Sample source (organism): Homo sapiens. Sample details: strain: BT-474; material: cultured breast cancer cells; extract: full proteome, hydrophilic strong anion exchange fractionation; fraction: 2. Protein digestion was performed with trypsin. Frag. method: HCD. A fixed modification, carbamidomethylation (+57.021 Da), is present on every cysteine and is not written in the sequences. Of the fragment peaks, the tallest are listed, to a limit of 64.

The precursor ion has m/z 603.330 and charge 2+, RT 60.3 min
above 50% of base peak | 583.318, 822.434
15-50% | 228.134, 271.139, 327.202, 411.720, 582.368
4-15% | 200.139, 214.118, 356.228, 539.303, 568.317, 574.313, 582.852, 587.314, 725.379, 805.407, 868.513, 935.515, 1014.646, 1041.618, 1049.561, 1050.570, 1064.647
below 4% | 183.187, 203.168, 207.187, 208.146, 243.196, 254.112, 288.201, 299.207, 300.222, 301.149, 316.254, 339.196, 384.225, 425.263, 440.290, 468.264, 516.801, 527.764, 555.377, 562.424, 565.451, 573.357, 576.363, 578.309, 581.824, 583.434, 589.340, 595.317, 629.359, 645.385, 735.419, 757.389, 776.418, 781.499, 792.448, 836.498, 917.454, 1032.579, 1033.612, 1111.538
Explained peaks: [(288.201, "y2 +IR"), (425.263, "y3 +H"), (539.303, "y4 +N"), (725.379, "y5 +W"), (822.434, "y6 +P"), (411.720, "y6(2+)"), (935.515, "y7 +I"), (468.264, "y7(2+)"), (1049.561, "y8 +N"), (271.139, "b2 +[+43.0058]-LN"), (384.225, "b3 +I"), (805.407, "y6-NH3"), (254.112, "b2-NH3"), (356.228, "a3"), (1050.570, "y8 13C")]
Best candidate: [+43.0058]-LNIPWNHIR, probability 0.99
Modifications: carbamylation on the N-terminus
Molecular formula: C55H84N18O13
Protein: L-aminoadipate-semialdehyde dehydrogenase-phosphopantetheinyl transferase (AASDHPPT, Q9NRN7)
Precursor neutral mass: 1204.645 Da
Residues whose order the peaks leave open: I8-R9